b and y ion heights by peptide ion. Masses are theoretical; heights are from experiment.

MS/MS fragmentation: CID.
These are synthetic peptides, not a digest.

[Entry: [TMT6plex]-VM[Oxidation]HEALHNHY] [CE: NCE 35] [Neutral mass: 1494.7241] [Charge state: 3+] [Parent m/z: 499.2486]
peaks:
mz 182.081 abund 190 (y(1))
mz 285.625 abund 48 (y(4)^2)
mz 307.170 abund 381 (b(3)^2)
mz 319.140 abund 143 (y(2))
mz 329.239 abund 48 (b(1))
mz 342.167 abund 48 (y(5)^2)
mz 371.691 abund 1000 (b(4)^2)
mz 377.685 abund 143 (y(6)^2)
mz 407.210 abund 905 (b(5)^2)
mz 433.183 abund 524 (y(3))
mz 442.206 abund 190 (y(7)^2)
mz 463.752 abund 714 (b(6)^2)
mz 476.274 abund 286 (b(2))
mz 532.281 abund 238 (b(7)^2)
mz 570.242 abund 286 (y(4))
mz 584.254 abund 619 (y(9)^2)
mz 589.303 abund 524 (b(8)^2)
mz 613.333 abund 333 (b(3))
mz 657.832 abund 762 (b(9)^2)
mz 683.326 abund 238 (y(5))
mz 742.376 abund 48 (b(4))
mz 754.363 abund 571 (y(6))
mz 883.406 abund 48 (y(7))
mz 926.497 abund 95 (b(6))
//

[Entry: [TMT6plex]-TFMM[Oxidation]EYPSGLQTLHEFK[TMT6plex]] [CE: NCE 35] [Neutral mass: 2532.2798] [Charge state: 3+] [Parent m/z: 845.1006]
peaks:
mz 331.218 abund 17 (b(1))
mz 376.276 abund 241 (y(1))
mz 395.226 abund 121 (y(4)^2)
mz 451.768 abund 34 (y(5)^2)
mz 502.292 abund 34 (y(6)^2)
mz 523.344 abund 276 (y(2))
mz 566.322 abund 52 (y(7)^2)
mz 622.864 abund 34 (y(8)^2)
mz 651.374 abund 34 (y(9)^2)
mz 652.387 abund 328 (y(3))
mz 694.890 abund 34 (y(10)^2)
mz 743.417 abund 190 (y(11)^2)
mz 756.362 abund 52 (b(4))
mz 789.446 abund 379 (y(4))
mz 824.948 abund 1000 (y(12)^2)
mz 885.405 abund 86 (b(5))
mz 902.530 abund 86 (y(5))
mz 941.457 abund 103 (b(14)^2)
mz 1003.577 abund 103 (y(6))
mz 1005.979 abund 86 (b(15)^2)
mz 1028.508 abund 34 (y(15)^2)
mz 1048.468 abund 310 (b(6))
mz 1079.513 abund 138 (b(16)^2)
mz 1131.636 abund 34 (y(7))
mz 1145.521 abund 34 (b(7))
mz 1232.553 abund 17 (b(8))
mz 1289.574 abund 34 (b(9))
mz 1402.658 abund 34 (b(10))
mz 1530.717 abund 17 (b(11))
mz 1744.849 abund 17 (b(13))
//

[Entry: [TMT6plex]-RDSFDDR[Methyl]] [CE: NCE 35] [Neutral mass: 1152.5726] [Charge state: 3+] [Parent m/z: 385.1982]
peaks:
mz 189.135 abund 260 (y(1))
mz 193.639 abund 40 (b(1)^2)
mz 251.153 abund 170 (b(2)^2)
mz 283.632 abund 20 (y(4)^2)
mz 294.669 abund 60 (b(3)^2)
mz 304.162 abund 440 (y(2))
mz 327.148 abund 40 (y(5)^2)
mz 368.203 abund 190 (b(4)^2)
mz 419.188 abund 120 (y(3))
mz 425.716 abund 1000 (b(5)^2)
mz 483.230 abund 420 (b(6)^2)
mz 501.298 abund 10 (b(2))
mz 566.257 abund 40 (y(4))
mz 653.289 abund 50 (y(5))
//

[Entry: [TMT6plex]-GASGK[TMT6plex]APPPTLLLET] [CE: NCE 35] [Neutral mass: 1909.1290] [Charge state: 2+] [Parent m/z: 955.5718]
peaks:
mz 514.319 abund 40 (b(7)^2)
mz 562.845 abund 10 (b(8)^2)
mz 661.895 abund 140 (b(10)^2)
mz 689.408 abund 10 (y(6))
mz 704.934 abund 50 (y(11)^2)
mz 718.437 abund 440 (b(11)^2)
mz 733.445 abund 20 (y(12)^2)
mz 774.979 abund 490 (b(12)^2)
mz 776.961 abund 40 (y(13)^2)
mz 786.461 abund 30 (y(7))
mz 812.480 abund 10 (y(14)^2)
mz 831.521 abund 650 (b(13)^2)
mz 859.540 abund 90 (b(5))
mz 883.513 abund 100 (y(8))
mz 896.043 abund 1000 (b(14)^2)
mz 930.577 abund 410 (b(6))
mz 980.566 abund 180 (y(9))
mz 1027.630 abund 50 (b(7))
mz 1051.603 abund 30 (y(10))
mz 1124.683 abund 10 (b(8))
mz 1322.783 abund 10 (b(10))
mz 1435.867 abund 20 (b(11))
mz 1548.951 abund 10 (b(12))
//

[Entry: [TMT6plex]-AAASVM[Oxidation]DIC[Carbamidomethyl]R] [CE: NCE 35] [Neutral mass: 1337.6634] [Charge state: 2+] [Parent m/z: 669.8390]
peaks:
mz 448.234 abund 1000 (y(3))
mz 448.702 abund 167 (y(7)^2)
mz 629.382 abund 167 (b(5))
mz 891.444 abund 500 (b(7))
//

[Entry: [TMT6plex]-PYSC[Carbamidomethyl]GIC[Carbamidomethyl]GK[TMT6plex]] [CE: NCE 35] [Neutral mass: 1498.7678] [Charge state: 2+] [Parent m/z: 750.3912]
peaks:
mz 327.223 abund 20 (b(1))
mz 376.276 abund 280 (y(1))
mz 433.297 abund 410 (y(2))
mz 462.236 abund 360 (y(6)^2)
mz 490.286 abund 440 (b(2))
mz 505.752 abund 20 (y(7)^2)
mz 577.318 abund 370 (b(3))
mz 587.283 abund 20 (y(8)^2)
mz 593.328 abund 1000 (y(3))
mz 706.412 abund 550 (y(4))
mz 737.349 abund 230 (b(4))
mz 763.433 abund 520 (y(5))
mz 794.370 abund 390 (b(5))
mz 907.455 abund 670 (b(6))
mz 923.464 abund 550 (y(6))
mz 1010.496 abund 860 (y(7))
mz 1067.485 abund 250 (b(7))
mz 1124.507 abund 110 (b(8))
mz 1173.559 abund 200 (y(8))
//

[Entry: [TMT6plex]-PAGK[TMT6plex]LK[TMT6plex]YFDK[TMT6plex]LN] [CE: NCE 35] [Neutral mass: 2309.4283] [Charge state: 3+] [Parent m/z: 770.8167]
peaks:
mz 398.260 abund 20 (b(2))
mz 406.773 abund 20 (b(4)^2)
mz 463.315 abund 20 (b(5)^2)
mz 603.403 abund 170 (y(3))
mz 641.944 abund 140 (b(6)^2)
mz 693.413 abund 40 (y(7)^2)
mz 718.430 abund 130 (y(4))
mz 723.476 abund 240 (b(7)^2)
mz 749.955 abund 50 (y(8)^2)
mz 797.010 abund 60 (b(8)^2)
mz 812.539 abund 20 (b(4))
mz 854.524 abund 1000 (b(9)^2)
mz 865.498 abund 30 (y(5))
mz 925.624 abund 30 (b(5))
mz 928.584 abund 10 (y(9)^2)
mz 957.095 abund 50 (y(10)^2)
mz 992.614 abund 20 (y(11)^2)
mz 1028.561 abund 30 (y(6))
mz 1033.153 abund 260 (b(10)^2)
mz 1385.819 abund 70 (y(7))
//